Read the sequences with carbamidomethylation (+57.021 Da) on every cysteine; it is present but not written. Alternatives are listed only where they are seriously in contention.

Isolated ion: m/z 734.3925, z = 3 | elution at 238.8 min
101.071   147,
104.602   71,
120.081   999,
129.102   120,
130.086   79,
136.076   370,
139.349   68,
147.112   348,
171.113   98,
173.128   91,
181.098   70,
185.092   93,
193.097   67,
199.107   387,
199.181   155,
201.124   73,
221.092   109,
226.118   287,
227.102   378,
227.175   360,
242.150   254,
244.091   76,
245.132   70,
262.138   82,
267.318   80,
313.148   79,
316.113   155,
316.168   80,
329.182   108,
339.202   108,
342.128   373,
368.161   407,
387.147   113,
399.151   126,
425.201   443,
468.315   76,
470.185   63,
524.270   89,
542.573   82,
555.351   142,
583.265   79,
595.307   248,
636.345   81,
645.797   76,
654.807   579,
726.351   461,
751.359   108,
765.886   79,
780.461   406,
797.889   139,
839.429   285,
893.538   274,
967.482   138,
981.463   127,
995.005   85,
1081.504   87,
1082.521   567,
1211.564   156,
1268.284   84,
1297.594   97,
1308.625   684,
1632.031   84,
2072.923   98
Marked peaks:
ion	m/z
y1 +K	147.112
y2 +D	262.138
y3 +Y	425.201
y4 +V	524.270
y5 +A	595.307
y6 +M	726.351
y7 +L	839.429
y9 +GA	967.482
y10 +D	1082.521
y11 +E	1211.564
y12 +P	1308.625
y12^2+	654.807
b2 +IL	227.175
b4 +LQ	468.315
b5 +S	555.351
b7 +PQ	780.461
b8 +L	893.538
y1-H2O	129.102
y1-NH3	130.086
y12-H2O^2+	645.797
a2	199.181
int AV	171.113
int SP	185.092
int PE-CO	199.107
int PQ	226.118
int PE	227.102
int LQ	242.150
int DGA	244.091
int LM	245.132
int QSP	313.148
int ALM	316.168
int LQS	329.182
int PQL	339.202
int PED	342.128
int PEDG	399.151
int PEDGA	470.185
imm Q	101.071
imm Y	136.076
Peptide candidates: {"ILLQSPQLPEDGALMAVYDK": "very high, 99%"}
Formula: C99H161N23O31S
Monoisotopic mass: 2200.1450 Da
Mass error: +4.9 ppm
Protein: Mucin-6 (MUC6, Q6W4X9)
Location: 422-441
Protein's organism: Homo sapiens

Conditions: Sample source (organism): Homo sapiens. Recorded for this sample: fraction: 03. Fragmentation: HCD.